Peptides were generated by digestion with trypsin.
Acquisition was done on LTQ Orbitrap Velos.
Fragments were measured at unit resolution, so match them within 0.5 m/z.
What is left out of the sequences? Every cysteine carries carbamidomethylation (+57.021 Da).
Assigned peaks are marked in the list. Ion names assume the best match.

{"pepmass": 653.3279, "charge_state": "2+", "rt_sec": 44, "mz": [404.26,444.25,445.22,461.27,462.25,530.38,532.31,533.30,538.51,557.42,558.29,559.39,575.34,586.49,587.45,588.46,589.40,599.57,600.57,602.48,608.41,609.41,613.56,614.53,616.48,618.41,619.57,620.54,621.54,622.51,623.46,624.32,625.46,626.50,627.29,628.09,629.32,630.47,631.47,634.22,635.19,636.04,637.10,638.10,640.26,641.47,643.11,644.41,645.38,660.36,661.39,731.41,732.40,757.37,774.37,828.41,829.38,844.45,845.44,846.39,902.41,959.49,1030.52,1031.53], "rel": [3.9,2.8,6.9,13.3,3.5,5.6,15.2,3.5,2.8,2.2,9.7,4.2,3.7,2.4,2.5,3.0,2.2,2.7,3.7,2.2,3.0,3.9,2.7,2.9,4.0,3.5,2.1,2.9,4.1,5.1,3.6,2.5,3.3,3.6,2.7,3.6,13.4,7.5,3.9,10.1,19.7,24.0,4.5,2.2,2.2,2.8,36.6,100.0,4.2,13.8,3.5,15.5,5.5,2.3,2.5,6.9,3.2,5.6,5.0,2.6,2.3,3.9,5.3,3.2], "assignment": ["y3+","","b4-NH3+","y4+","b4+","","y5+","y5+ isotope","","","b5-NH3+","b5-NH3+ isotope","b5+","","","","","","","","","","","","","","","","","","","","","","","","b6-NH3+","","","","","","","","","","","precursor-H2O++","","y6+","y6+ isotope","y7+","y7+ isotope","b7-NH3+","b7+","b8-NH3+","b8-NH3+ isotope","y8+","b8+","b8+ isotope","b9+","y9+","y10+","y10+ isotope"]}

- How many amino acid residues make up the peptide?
  Number of residues: 12.

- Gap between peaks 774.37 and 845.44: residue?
  The interval measures 71.07 and matches alanine (A), residue mass 71.04.

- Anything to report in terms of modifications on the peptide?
  Nope.

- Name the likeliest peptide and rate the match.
  * QFADLAQAGTQR [almost certain]